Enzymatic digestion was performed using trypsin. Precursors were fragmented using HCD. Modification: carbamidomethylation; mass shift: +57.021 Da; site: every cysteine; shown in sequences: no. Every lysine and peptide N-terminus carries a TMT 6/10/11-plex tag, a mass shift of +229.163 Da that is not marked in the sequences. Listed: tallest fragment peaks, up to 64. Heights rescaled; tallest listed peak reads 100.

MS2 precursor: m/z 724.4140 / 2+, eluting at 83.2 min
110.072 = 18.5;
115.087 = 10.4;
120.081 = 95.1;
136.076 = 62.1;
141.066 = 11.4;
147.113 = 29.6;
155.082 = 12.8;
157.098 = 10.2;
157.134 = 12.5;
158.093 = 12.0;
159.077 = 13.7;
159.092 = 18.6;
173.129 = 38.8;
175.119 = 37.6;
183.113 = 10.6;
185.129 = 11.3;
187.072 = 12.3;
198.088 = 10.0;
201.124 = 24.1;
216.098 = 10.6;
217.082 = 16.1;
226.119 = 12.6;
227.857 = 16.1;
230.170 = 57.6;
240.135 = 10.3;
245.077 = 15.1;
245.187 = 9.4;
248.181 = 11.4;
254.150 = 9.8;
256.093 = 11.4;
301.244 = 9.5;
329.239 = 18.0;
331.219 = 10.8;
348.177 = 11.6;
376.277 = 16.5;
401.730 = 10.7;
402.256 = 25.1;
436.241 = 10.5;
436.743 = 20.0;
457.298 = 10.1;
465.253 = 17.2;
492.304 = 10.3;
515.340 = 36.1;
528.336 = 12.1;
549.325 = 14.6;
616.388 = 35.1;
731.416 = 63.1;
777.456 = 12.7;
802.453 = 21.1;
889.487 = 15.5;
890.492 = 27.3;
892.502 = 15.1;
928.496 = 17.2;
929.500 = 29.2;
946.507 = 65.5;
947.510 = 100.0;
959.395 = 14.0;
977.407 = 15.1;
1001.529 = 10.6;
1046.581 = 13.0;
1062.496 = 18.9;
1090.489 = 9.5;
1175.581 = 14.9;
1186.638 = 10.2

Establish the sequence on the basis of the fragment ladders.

Precursor record: m/z 724.4140 | charge 2+ | neutral mass 1446.813 Da.

The b series goes from the N-terminus, and its starting value is a proton (1.007):
b1 331.219: +330.212 = T with the terminal +229.16
b2 402.256: +71.037 = A
b3 515.340: +113.084 = L/I
b4 616.388: +101.048 = T
b5 731.416: +115.028 = D
b6 802.453: +71.037 = A
b7 889.487: +87.034 = S
b8 946.507: +57.020 = G
The gap from the last b ion to the whole peptide (MH+, less water) is 483.30, which corresponds to residues left unassigned

Together the steps give TALTDASG[483.30 Da], with each open stretch written as its mass. Each L may be isoleucine.

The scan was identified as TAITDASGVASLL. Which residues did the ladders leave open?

483.30 Da is VASLL, whose residues add up to 483.306.
The peptide's calculated mass is 1446.813 Da.

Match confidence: very strong, 99%
Annotation:
198.09,int(ASG-H2O)
216.10,int(ASG)
230.17,intact tag
245.19,y2
331.22,b1
402.26,b2
515.34,b3
616.39,b4
731.42,b5
802.45,b6
889.49,b7
928.50,b8-H2O
946.51,b8
1046.58,y11